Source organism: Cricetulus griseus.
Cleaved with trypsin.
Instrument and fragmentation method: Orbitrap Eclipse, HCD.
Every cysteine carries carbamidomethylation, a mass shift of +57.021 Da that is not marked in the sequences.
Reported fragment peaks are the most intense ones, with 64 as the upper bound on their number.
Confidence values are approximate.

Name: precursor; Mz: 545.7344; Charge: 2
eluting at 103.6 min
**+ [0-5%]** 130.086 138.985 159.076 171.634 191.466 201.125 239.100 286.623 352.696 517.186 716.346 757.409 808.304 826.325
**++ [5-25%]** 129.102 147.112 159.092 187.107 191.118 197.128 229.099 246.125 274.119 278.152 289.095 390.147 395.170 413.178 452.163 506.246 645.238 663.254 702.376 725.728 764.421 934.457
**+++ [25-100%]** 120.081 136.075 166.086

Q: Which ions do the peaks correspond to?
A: imm. F at 120.081; imm. Y at 136.075; imm. W at 159.092; y_1 at 166.086; a_2 at 246.125; b_2 at 274.119; internal CQ at 289.095; internal TCQ at 390.147; internal CQY at 452.163; b_4-H2O at 517.186; b_5-H2O at 645.238; b_5 at 663.254; b_6-H2O at 808.304; b_6 at 826.325

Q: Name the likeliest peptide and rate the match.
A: SWTCQYVF
Certainty: 0.95

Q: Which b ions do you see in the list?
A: b2, b5 and b6.

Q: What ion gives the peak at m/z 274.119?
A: Identity of m/z 274.119: b_2 - the first 2 residues (SW), charge 1+.